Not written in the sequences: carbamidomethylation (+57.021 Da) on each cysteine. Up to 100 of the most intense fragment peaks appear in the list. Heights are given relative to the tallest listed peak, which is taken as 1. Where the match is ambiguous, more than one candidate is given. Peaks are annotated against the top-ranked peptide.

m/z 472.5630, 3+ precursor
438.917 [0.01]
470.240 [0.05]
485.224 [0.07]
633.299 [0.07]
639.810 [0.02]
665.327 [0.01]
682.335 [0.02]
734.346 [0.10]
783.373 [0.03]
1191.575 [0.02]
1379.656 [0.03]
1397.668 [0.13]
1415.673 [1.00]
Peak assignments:
470.24	y(4)
633.30	y(5)
639.81	y(10)^2+
682.34	b(5)
734.35	y(6)
783.37	b(6)
1191.58	y(9)
1415.67	parent
Candidate peptides:
- HSWGK[hydroxyisobutyryl]TYGEHK (prob. 85%)
Modifications: hydroxyisobutyrylation on K5; Bonds covered: 5 of 10; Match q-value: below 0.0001; Species: Mus musculus; Measured neutral mass: 1414.667 Da

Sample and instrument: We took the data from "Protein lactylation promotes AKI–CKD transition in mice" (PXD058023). Species: Mus musculus. Conditions of this sample: material: kidney. Proteolytic enzyme: trypsin. Acquired on timsTOF Pro. These are deconvoluted peaks, so an ion of higher charge, the precursor included, can appear at its 1+ m/z.